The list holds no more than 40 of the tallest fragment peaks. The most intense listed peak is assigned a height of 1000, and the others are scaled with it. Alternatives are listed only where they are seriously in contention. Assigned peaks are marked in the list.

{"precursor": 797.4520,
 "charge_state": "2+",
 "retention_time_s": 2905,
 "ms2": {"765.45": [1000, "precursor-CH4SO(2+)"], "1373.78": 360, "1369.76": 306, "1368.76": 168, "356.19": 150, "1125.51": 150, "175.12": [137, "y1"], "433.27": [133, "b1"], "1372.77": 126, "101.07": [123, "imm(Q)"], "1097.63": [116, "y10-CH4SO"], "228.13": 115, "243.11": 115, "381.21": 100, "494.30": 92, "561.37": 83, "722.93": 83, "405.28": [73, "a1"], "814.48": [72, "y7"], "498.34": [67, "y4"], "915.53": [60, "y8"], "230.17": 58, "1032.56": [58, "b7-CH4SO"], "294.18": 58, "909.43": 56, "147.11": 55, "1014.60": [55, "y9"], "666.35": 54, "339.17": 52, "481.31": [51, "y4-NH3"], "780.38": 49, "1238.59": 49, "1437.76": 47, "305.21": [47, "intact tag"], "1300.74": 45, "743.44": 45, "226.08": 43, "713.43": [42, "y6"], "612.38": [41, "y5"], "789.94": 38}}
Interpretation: (+304.21)-QM(+15.99)VTTTNPLIR
Posterior probability: 50%
Other possibilities: (+304.21)-QM(+15.99)VTTTNPIIR 50%
The I/L forms fit the peaks equally well.
Precursor neutral mass: 1592.889 Da

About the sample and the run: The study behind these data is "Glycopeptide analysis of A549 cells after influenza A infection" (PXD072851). Proteins were cut into peptides with trypsin. Dissociation method: HCD.